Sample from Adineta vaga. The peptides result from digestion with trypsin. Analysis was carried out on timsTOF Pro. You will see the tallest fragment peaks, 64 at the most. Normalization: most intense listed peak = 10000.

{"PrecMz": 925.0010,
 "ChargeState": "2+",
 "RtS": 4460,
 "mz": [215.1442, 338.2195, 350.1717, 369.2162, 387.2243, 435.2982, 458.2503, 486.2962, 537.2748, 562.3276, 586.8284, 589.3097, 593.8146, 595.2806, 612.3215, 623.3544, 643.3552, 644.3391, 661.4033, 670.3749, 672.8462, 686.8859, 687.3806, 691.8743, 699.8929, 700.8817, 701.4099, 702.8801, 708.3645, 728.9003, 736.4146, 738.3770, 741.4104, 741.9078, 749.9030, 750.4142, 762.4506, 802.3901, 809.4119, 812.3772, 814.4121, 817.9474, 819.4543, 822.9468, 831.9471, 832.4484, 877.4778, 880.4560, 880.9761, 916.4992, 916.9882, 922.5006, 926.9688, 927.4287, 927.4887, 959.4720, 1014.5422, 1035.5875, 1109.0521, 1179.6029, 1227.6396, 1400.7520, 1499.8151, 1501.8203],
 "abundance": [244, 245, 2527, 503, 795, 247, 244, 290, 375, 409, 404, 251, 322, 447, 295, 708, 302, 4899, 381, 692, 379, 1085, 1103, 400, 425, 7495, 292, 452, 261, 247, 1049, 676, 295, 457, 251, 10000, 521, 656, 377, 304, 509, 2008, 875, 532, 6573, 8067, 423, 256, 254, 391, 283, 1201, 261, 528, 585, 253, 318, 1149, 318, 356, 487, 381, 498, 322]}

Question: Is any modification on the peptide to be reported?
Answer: No modification to report.

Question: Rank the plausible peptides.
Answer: TLTAVHDAILHDLVYPA
Conf.: 0.99

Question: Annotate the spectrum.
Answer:
- y3, 350.1717
- b4-H2O, 369.2162
- b4, 387.2243
- b5, 486.2962
- y5, 562.3276
- b11++, 586.8284
- b6, 623.3544
- b12++, 644.3391
- b13-H2O++, 691.8743
- b13++, 700.8817
- b7, 738.3770
- b14-H2O++, 741.4104
- b14-H2O++ isotope, 741.9078
- b14++, 750.4142
- b8, 809.4119
- y7, 814.4121
- b15-H2O++, 822.9468
- b15++, 831.9471
- b15++ isotope, 832.4484
- parent-NH3++, 916.4992
- b9, 922.5006
- y8, 927.4887
- b10, 1035.5875
- b13, 1400.7520
- b14, 1499.8151

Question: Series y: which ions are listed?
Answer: y3, y5, y7 and y8.

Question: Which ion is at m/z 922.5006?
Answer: mz=922.5006; ion=b9; description=the first 9 residues (TLTAVHDAI), charge 1+

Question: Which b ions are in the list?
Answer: b4, b5, b6, b7, b8, b9, b10, b11, b12, b13, b14 and b15.